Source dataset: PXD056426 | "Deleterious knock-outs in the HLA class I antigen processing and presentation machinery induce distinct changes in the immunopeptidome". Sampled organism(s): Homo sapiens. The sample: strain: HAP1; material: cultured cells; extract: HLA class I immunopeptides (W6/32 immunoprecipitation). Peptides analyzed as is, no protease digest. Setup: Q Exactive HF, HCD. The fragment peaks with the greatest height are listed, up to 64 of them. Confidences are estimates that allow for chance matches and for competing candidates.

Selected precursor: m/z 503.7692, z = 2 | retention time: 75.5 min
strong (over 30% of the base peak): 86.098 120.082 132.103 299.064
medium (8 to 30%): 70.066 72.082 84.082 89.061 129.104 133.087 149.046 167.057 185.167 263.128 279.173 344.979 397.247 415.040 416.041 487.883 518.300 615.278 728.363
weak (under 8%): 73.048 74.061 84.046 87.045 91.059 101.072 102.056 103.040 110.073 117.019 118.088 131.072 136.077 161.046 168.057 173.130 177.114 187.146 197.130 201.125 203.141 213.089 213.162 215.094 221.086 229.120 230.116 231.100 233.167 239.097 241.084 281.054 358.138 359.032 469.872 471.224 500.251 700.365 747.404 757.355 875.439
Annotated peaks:
84.05 → immonium E-H2O
84.08 → immonium K-NH3
86.10 → immonium L/I
102.06 → immonium E
120.08 → immonium F
132.10 → y1
279.17 → y2
358.14 → internal-NGAD
500.25 → b5
615.28 → b6
700.37 → a7
728.36 → b7
875.44 → b8
Best hit: KENGADIFL (confidence 99%)
Modifications: none
Error: +10.7 ppm
Bond coverage: 4 of 8
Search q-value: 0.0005
Protein: Dual E2 ubiquitin-conjugating enzyme/E3 ubiquitin-protein ligase BIRC6 (BIRC6, Q9NR09)